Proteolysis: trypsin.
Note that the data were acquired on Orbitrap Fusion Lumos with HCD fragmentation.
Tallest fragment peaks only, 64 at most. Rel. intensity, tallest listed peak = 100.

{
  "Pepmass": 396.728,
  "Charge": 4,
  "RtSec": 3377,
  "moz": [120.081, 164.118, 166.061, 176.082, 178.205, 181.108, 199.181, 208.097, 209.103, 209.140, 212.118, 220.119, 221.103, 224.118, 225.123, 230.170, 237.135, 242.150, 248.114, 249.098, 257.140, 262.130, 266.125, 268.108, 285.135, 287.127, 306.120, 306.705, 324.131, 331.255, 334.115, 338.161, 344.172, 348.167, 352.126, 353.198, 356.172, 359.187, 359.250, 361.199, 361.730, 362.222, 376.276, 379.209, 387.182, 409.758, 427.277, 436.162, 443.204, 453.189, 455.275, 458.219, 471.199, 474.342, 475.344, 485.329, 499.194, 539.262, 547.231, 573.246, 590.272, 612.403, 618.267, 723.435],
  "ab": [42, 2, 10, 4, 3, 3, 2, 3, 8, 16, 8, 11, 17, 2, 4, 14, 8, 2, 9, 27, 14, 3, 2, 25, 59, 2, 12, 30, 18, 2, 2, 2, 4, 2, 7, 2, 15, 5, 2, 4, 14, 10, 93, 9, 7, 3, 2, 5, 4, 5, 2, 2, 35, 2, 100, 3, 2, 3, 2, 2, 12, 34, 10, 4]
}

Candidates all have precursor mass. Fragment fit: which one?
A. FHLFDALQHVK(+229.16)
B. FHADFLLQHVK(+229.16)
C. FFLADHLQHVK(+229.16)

FHADFLLQHVK(+229.16) (B). b and y ions that find a matching peak: 6 for A, 9 for B and 5 for C.

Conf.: firm, 99%
Explained peaks:
- y1 +K(+229.16), 376.28
- y2 +V, 475.34
- y3 +H, 612.40
- y3 2+, 306.71
- y5 2+ +LQ, 427.28
- b2 +FH, 285.14
- b3 +A, 356.17
- b4 +D, 471.20
- b5 +F, 618.27
- y1-NH3, 359.25
- y4-NH3, 723.44
- y4-NH3 2+, 362.22
- b3-H2O, 338.16
- b4-H2O, 453.19
- a2, 257.14
- a4, 443.20
- a5, 590.27
- int HA-CO, 181.11
- int HA, 209.10
- int HV-CO, 209.14
- int HV, 237.14
- int LQ, 242.15
- int QH, 266.13
- int HAD, 324.13
- int LQH, 379.21
- imm(F), 120.08
- tag ion, 230.17